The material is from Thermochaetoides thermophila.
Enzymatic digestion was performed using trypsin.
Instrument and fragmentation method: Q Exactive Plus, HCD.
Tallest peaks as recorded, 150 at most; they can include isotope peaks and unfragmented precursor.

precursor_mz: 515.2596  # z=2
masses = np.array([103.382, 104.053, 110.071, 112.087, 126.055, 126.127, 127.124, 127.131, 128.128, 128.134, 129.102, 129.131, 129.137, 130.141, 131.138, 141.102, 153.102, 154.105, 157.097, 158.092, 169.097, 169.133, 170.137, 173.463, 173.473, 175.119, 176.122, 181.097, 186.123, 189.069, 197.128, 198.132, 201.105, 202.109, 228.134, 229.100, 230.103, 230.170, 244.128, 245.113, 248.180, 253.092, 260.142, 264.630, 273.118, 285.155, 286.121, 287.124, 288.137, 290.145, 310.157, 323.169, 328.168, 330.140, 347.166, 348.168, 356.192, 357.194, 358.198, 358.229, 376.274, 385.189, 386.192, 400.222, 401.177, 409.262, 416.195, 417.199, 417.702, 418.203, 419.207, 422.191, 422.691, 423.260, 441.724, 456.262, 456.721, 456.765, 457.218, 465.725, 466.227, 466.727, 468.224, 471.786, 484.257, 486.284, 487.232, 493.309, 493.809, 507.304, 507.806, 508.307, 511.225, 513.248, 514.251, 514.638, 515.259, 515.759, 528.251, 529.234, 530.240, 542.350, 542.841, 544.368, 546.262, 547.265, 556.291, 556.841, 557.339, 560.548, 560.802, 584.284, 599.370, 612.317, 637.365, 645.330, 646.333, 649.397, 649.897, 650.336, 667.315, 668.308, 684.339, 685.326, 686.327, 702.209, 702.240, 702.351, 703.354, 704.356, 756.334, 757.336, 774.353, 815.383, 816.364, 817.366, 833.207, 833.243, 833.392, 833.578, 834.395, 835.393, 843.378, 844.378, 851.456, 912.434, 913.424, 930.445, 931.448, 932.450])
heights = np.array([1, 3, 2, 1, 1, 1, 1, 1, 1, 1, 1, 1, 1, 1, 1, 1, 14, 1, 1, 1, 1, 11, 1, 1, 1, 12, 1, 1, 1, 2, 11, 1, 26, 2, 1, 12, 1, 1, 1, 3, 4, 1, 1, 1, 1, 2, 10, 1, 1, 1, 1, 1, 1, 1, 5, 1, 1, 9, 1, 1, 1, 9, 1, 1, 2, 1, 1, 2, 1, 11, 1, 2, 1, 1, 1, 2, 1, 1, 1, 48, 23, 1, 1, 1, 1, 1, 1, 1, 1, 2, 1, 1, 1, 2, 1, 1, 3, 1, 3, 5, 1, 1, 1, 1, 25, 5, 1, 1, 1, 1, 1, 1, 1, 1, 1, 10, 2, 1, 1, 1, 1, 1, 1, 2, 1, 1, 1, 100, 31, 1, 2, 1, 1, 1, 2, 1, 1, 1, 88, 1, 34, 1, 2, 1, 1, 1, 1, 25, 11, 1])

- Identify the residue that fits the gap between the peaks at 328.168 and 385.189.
  For a gap of 57.021, the match is glycine (G), with residue mass 57.021.

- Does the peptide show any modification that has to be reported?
  None to report.

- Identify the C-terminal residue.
  Arginine (R)

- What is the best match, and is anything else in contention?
  VPMGVQAGDR
P(correct): 99%

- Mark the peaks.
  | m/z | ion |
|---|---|
| 104.053 | immonium M |
| 112.087 | immonium R-NH3 |
| 126.127 | tag reporter |
| 127.124 | tag reporter |
| 127.131 | tag reporter |
| 128.128 | tag reporter |
| 128.134 | tag reporter |
| 129.102 | internal GV-CO |
| 129.131 | tag reporter |
| 129.137 | tag reporter |
| 130.141 | tag reporter |
| 131.138 | tag reporter |
| 157.097 | internal GV |
| 158.092 | y1-NH3 |
| 169.133 | a2 |
| 170.137 | a2 isotope |
| 175.119 | y1 |
| 176.122 | y1 isotope |
| 189.069 | internal MG |
| 197.128 | b2 |
| 198.132 | b2 isotope |
| 201.105 | internal PM-CO |
| 202.109 | internal PM-CO isotope |
| 228.134 | internal VQ |
| 229.100 | internal PM |
| 230.103 | internal PM isotope |
| 264.630 | y5-H2O 2+ |
| 273.118 | y2-NH3 |
| 285.155 | internal GVQ |
| 286.121 | internal PMG |
| 287.124 | internal PMG isotope |
| 288.137 | internal MGV |
| 290.145 | y2 |
| 310.157 | b3-H2O |
| 323.169 | y6 2+ |
| 328.168 | b3 |
| 330.140 | y3-NH3 |
| 347.166 | y3 |
| 348.168 | y3 isotope |
| 356.192 | internal GVQA |
| 357.194 | a4 |
| 358.198 | a4 isotope |
| 385.189 | b4 |
| 386.192 | b4 isotope |
| 401.177 | y4-NH3 |
| 416.195 | internal MGVQ |
| 417.199 | y8 2+ |
| 417.702 | y8 2+ isotope |
| 418.203 | y4 |
| 419.207 | y4 isotope |
| 456.262 | a5 |
| 456.721 | y9-H2O 2+ |
| 465.725 | y9 2+ |
| 466.227 | y9 2+ isotope |
| 466.727 | y9 2+ 2nd isotope |
| 484.257 | b5 |
| 513.248 | internal PMGVQ |
| 514.251 | internal PMGVQ isotope |
| 515.259 | parent 2+ |
| 515.759 | parent 2+ isotope |
| 528.251 | y5-H2O |
| 529.234 | y5-NH3 |
| 530.240 | y5-NH3 isotope |
| 546.262 | y5 |
| 547.265 | y5 isotope |
| 584.284 | internal PMGVQA |
| 612.317 | b6 |
| 645.330 | y6 |
| 646.333 | y6 isotope |
| 684.339 | y7-H2O |
| 685.326 | y7-NH3 |
| 686.327 | y7-NH3 isotope |
| 702.351 | y7 |
| 703.354 | y7 isotope |
| 704.356 | y7 2nd isotope |
| 815.383 | y8-H2O |
| 816.364 | y8-NH3 |
| 817.366 | y8-NH3 isotope |
| 833.392 | y8 |
| 834.395 | y8 isotope |
| 835.393 | y8 2nd isotope |
| 912.434 | y9-H2O |
| 913.424 | y9-NH3 |
| 930.445 | y9 |
| 931.448 | y9 isotope |
| 932.450 | y9 2nd isotope |

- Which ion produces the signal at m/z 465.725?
  That peak, m/z 465.725, is y9 2+: the last 9 residues (PMGVQAGDR), charge 2+.